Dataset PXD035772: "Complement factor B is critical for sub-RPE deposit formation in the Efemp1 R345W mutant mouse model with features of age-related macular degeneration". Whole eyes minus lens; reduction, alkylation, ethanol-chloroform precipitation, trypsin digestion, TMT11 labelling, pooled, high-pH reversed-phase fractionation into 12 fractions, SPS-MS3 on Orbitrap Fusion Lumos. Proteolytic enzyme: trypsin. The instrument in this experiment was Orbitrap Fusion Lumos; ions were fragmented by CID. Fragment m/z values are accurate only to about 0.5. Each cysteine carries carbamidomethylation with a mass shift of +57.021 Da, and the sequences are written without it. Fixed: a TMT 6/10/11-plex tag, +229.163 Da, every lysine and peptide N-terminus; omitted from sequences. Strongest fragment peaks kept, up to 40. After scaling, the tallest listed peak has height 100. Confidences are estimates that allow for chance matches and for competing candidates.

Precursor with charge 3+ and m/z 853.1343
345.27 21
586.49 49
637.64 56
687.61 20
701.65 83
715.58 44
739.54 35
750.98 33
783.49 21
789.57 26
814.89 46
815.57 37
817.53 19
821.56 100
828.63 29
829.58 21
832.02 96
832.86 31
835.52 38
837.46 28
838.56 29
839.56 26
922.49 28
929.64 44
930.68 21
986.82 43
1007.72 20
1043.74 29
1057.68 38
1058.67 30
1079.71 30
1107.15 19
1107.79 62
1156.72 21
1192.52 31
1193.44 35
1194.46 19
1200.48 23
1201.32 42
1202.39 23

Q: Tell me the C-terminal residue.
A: R, arginine.

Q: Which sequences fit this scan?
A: DGRPFLQTEQVQTLEGGAILR
Confidence in the match: almost certain

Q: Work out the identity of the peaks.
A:
701.65,b_10++
637.64,b_9++
586.49,y_6
814.89,b_12++
715.58,y_7
929.64,y_9
986.82,b_15++
1057.68,y_10
750.98,b_11++
1192.52,b_20++
1058.67,y_10 13C
828.63,y_8
1043.74,b_7
922.49,b_14++
1156.72,y_11
345.27,b_1
930.68,y_9 13C
1107.15,y_20++

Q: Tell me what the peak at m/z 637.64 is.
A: m/z 637.64 is assigned as b_9++, that is, the first 9 residues (DGRPFLQTE), charge 2+.